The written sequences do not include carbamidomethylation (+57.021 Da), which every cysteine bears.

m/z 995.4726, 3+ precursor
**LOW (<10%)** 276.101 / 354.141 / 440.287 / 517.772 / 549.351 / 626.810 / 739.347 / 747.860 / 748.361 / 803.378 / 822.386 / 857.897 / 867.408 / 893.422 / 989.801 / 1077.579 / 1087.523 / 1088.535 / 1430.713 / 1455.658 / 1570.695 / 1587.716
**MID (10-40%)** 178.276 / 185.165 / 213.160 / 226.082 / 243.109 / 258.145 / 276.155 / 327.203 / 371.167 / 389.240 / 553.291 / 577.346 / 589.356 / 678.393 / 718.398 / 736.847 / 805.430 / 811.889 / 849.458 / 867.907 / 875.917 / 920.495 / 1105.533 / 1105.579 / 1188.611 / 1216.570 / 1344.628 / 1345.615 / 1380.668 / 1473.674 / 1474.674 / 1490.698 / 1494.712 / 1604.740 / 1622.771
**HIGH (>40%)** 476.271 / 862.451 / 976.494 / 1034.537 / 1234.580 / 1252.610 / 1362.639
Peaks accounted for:
y2 276.155
y3 389.240
y4 476.271
y5 589.356
y6 718.398
y7 805.430
y8 862.451
y9 976.494
y10 1105.533
y11 1234.580
y12 1362.639
y13 1490.698
y14 1604.740
b2 213.160
b3 327.203
b4 440.287
b5 577.346
b6 678.393
b8 849.458
b9 920.495
b10 1034.537
b10^2 517.772
b11 1105.579
b11^2 553.291
b12 1252.610
b12^2 626.810
b13 1380.668
b14 1494.712
b14^2 747.860
b15 1622.771
b15^2 811.889
b16^2 875.917
y2-H2O 258.145
y10-H2O 1087.523
y11-H2O 1216.570
y12-H2O 1344.628
y12-NH3 1345.615
y13-NH3 1473.674
y13-H2O^2 736.847
y14-NH3 1587.716
y15-H2O^2 857.897
b12-CH4SO 1188.611
b14-CH4SO 1430.713
b14-NH3^2 739.347
b15-NH3^2 803.378
b16-NH3^2 867.408
a2 185.165
a5 549.351
a11 1077.579
p-NH3^3 989.801
internal QN 243.109
internal M[Oxidation]Q 276.101
internal QNQ 371.167
b14^2 isotope 748.361
b16-NH3^2 isotope 867.907
y10-H2O isotope 1088.535
y13-NH3 isotope 1474.674
First choice: VINIHTGNANAM[Oxidation]QNQQEENGSEISIEK
Estimated probability: 99%
PTMs: oxidation on M12
Molecular formula: C121H198N38O48S
Monoisotopic mass: 2983.3941 Da
Matched intensity: 94%
Source protein: Minichromosome maintenance protein 5 (MCM5, P29496)
Organism: Saccharomyces cerevisiae
Cleavage: one end was not made by the enzyme

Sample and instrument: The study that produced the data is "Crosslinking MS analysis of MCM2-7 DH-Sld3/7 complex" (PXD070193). organism=Saccharomyces cerevisiae. Sample conditions: run type: fraction series; material: purified MCM2-7 double hexamer-Sld3/Sld7 protein complex; treatment: BS3 crosslinking; dose: 5 mM BS3; extract: tryptic peptides, size exclusion enriched crosslinked peptides; fraction: SEC fraction 8. Protease: trypsin. MS/MS acquired on Orbitrap Fusion Lumos.